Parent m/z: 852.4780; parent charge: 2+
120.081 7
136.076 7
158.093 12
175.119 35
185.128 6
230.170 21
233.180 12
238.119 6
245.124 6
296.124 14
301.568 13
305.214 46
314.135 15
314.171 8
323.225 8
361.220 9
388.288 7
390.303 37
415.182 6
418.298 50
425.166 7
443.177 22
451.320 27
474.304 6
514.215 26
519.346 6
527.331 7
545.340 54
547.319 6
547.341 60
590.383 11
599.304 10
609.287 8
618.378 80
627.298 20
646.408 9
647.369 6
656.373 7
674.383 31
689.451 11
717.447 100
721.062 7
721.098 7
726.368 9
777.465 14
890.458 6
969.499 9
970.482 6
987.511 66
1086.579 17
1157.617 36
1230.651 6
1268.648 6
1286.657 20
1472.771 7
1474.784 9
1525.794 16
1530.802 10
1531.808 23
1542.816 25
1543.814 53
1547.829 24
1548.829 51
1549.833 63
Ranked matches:
#1 [+304.2071]-LEAVPSEEALVSR (prob. 99%)
Elemental formula: C68[13C]7H127N17[15N]2O25
Error: -0.7 ppm
Matched intensity: 64%
Backbone bonds with an ion: 10 of 12
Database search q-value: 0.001
Measured neutral mass: 1702.941 Da
Peak annotations:
120.081 7 ?
136.076 7 ?
158.093 12 y1-17
175.119 35 y1
185.128 6 AL internal
230.170 21 ?
233.180 12 ?
238.119 6 ?
245.124 6 y2-17
296.124 14 PSE-18 internal
301.568 13 ?
305.214 46 cleaved tag
314.135 15 PSE internal
314.171 8 EAL internal
323.225 8 ?
361.220 9 y3
388.288 7 ?
390.303 37 a1
415.182 6 ?
418.298 50 b1
425.166 7 ?
443.177 22 PSEE internal
451.320 27 ?
474.304 6 y4
514.215 26 PSEEA internal
519.346 6 a2
527.331 7 y5-18
545.340 54 y5
547.319 6 ?
547.341 60 b2
590.383 11 a3
599.304 10 ?
609.287 8 ?
618.378 80 b3
627.298 20 PSEEAL internal
646.408 9 ?
647.369 6 ?
656.373 7 y6-18
674.383 31 y6
689.451 11 a4
717.447 100 b4
721.062 7 ?
721.098 7 ?
726.368 9 ?
777.465 14 ?
890.458 6 y8
969.499 9 y9-18
970.482 6 y9-17
987.511 66 y9
1086.579 17 y10
1157.617 36 y11
1230.651 6 b9
1268.648 6 y12-18
1286.657 20 y12
1472.771 7 ?
1474.784 9 ?
1525.794 16 ?
1530.802 10 ?
1531.808 23 ?
1542.816 25 ?
1543.814 53 ?
1547.829 24 ?
1548.829 51 ?
1549.833 63 ?

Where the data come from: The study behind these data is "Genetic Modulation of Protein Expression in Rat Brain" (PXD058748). The sample was prepared from Rattus norvegicus. The sample: material: whole brain. Protease: trypsin. The instrument in this experiment was Orbitrap Fusion; ions were fragmented by HCD.